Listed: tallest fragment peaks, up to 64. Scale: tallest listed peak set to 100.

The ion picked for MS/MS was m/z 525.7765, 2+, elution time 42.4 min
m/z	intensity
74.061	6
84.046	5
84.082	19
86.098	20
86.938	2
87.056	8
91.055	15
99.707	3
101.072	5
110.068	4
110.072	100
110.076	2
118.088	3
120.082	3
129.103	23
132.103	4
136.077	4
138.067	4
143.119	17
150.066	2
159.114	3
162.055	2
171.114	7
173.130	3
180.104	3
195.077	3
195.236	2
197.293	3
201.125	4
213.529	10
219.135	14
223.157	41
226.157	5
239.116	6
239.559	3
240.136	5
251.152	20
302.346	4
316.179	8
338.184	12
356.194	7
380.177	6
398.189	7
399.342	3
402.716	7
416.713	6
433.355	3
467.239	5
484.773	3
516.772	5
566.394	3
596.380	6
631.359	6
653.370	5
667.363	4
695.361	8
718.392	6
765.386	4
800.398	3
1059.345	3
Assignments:
74.061 → Imm-T
86.098 → Imm-L/I
110.072 → Imm-H
118.088 → y1
201.125 → y2-18
219.135 → y2
223.157 → a2
239.116 → b4-18^2
251.152 → b2
338.184 → y3-18
356.194 → y3
380.177 → b3-18
398.189 → b3
416.713 → b7^2
467.239 → b8^2
516.772 → p-18^2
631.359 → b6-64
653.370 → y6
667.363 → a6
695.361 → b6
800.398 → y7
First choice: HIM[+15.9949]PTVHTV (confident, 99%)
Chemical formula: C46H75N13O13S
Error: +5.4 ppm
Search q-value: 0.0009
Species: Homo sapiens
Observed mass: 1049.538 Da

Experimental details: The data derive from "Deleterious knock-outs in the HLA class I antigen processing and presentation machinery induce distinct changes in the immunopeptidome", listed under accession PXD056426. The origin of the sample is Homo sapiens. There was no protease digestion in this experiment. How were the spectra acquired? On Q Exactive HF, using HCD.